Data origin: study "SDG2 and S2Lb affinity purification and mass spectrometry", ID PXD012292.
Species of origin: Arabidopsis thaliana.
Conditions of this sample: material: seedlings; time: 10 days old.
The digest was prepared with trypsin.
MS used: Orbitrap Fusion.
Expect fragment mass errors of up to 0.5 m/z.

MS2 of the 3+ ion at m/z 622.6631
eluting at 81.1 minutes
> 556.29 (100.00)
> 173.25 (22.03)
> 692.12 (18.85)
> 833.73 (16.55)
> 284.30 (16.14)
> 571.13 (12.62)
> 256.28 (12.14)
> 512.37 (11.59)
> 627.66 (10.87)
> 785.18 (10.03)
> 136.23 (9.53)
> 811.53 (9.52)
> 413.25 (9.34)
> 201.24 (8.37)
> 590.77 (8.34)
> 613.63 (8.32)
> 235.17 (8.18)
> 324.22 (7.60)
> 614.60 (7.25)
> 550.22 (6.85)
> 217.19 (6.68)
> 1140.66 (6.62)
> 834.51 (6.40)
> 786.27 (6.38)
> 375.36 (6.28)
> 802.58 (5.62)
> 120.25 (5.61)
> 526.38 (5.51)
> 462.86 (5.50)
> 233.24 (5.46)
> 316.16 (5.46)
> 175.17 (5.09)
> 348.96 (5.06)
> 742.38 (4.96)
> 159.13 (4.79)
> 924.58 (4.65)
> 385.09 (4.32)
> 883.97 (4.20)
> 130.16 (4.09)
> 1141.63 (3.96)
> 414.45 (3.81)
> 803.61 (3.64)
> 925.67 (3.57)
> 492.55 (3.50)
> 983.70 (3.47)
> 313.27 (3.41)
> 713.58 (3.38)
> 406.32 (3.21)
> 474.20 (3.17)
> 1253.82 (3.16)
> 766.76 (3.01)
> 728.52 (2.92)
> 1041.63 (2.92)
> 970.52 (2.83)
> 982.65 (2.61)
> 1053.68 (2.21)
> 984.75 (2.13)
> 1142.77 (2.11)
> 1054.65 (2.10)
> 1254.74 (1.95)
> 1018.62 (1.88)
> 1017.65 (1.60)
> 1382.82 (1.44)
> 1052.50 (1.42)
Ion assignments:
159.13: imm. W
173.25: a2
175.17: y1
201.24: b2
313.27: y5++
348.96: y6++
375.36: y3
406.32: y7++
512.37: y4
556.29: y14+++
571.13: y10++
627.66: y11++
692.12: y12++
785.18: y13++
811.53: y7
833.73: y14++
1053.68: y9
1140.66: y10
1141.63: y10 13C
1253.82: y11
1254.74: y11 13C
1382.82: y12
Peptide: SLPWEISEIDAIHSLR
Reliability: firm
Other possibilities: nothing close
Modified residues: none
Elemental formula: C84H132N22O26
Residues whose order the peaks leave open: S1-L2, E8-I9, S14-L15